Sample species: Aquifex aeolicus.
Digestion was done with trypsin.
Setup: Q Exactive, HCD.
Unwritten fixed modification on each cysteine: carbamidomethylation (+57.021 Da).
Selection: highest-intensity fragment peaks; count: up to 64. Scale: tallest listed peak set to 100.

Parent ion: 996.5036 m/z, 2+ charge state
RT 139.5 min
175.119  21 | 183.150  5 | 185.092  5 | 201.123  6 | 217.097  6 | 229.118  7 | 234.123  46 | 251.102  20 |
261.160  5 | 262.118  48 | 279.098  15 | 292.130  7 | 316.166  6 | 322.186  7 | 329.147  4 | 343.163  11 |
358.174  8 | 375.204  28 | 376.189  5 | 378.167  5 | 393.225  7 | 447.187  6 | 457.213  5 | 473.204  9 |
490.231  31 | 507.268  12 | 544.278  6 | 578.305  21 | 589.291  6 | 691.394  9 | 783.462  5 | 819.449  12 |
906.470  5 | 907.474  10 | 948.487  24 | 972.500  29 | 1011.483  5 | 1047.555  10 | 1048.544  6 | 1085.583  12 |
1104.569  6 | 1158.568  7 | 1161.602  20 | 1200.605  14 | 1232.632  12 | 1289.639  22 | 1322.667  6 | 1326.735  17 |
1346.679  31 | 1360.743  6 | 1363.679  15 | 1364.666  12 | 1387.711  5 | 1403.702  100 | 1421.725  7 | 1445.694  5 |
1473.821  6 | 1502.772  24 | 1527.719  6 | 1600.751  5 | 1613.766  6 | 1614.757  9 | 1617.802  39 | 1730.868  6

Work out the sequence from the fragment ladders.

The precursor at m/z 996.5036, charge 2+, has a neutral mass of 1990.993 Da.

y series, C-terminal end first, starting from the mass of water plus a proton (19.018):
y1 175.119: +156.101 = R
y2 322.186: +147.067 = F
y3 393.225: +71.039 = A
y4 507.268: +114.043 = N
y5 578.305: +71.037 = A
y6 691.394: +113.089 = L/I
y7 819.449: +128.055 = Q
y8 948.487: +129.038 = E
y9 1047.555: +99.068 = V
y10 1161.602: +114.047 = N
y11 1232.632: +71.030 = A
y12 1289.639: +57.007 = G
y13 1346.679: +57.040 = G
y14 1403.702: +57.023 = G
y15 1502.772: +99.070 = V
y16 1617.802: +115.030 = D
y17 1730.868: +113.066 = L/I
Interval from the last y ion to the full peptide (MH+): 261.13 = an unread stretch

For the b series, read from the N-terminus and start from a proton (1.007):
b2 262.118: +261.111 = a gap, perhaps F + N
b3 375.204: +113.086 = L/I
b4 490.231: +115.027 = D
b5 589.291: +99.060 = V

Together the steps give [gap 261.111]LDVGGGANVEQLANAFR, with each open stretch written as its mass. L is written for L/I.

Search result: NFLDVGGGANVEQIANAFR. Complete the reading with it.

NF accounts for the 261.111 gap (calc. 261.111).
The peptide's calculated mass is 1990.986 Da.

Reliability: confident
Fragment annotation: 1403.702 y14, 262.118 b2, 234.123 a2, 1617.802 y16, 1346.679 y13, 490.231 b4, 375.204 b3, 948.487 y8, 1502.772 y15, 1289.639 y12, 578.305 y5, 175.119 y1, 1161.602 y10, 819.449 y7, 507.268 y4, 1232.632 y11, 343.163 internal-NVE, 1047.555 y9, 691.394 y6, 473.204 b4-NH3, 358.174 b3-NH3, 229.118 internal-LD, 322.186 y2, 393.225 y3, 1730.868 y17, 589.291 b5, 201.123 internal-LD-CO, 261.160 internal-FL, 1600.751 y16-NH3, 376.189 internal-FLD, 329.147 internal-DVGG